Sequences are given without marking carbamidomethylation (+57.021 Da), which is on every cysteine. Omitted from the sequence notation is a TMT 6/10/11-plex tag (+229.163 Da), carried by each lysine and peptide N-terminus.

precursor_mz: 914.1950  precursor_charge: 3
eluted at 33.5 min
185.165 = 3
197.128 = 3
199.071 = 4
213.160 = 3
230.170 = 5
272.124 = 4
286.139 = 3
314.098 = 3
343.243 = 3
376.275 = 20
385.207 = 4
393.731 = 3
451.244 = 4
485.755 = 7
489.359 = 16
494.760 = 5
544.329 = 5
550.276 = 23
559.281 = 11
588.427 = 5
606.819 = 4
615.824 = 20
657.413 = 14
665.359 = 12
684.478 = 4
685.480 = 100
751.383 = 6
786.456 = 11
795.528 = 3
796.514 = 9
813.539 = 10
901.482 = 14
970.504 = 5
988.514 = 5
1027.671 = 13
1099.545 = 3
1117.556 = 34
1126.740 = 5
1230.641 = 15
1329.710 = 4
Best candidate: VGGTIEDSELVDGLVLTQPVIK (99%)
Formula: C117[13C]8H212N26[15N]2O39
Calculated monoisotopic mass: 2739.5676 Da
Precursor error: -1.6 ppm
Intensity explained: 74%
Source protein: T-complex protein 1 subunit delta (CTHT_0054460, G0SBR0)
Order not fixed by the main ion series: V1-T4, D12-L14, L16-T17
Peak annotations:
  185.165 int(LV-CO)
  197.128 int(PV)
  213.160 int(LV)
  230.170 tag ion
  272.124 int(VDG)
  286.139 int(DGL)
  343.243 y4^2
  376.275 y1
  385.207 int(LVDG)
  489.359 y2
  544.329 b4
  588.427 y3
  657.413 b5
  685.480 y4
  786.456 b6
  796.514 y5-NH3
  813.539 y5
  901.482 b7
  970.504 b8-H2O
  988.514 b8
  1027.671 y7
  1099.545 b9-H2O
  1117.556 b9
  1126.740 y8
  1230.641 b10
  1329.710 b11

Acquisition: The biological source of the sample is Thermochaetoides thermophila. Sample details: strain: CGMCC 3.17990; material: mycelium; medium: CCM medium; time: 3 days growth; temperature: 30, 50 and 55 °C mixed in one TMT set; fraction: 16. The digest was prepared with trypsin. Data were collected with HCD fragmentation on Q Exactive Plus.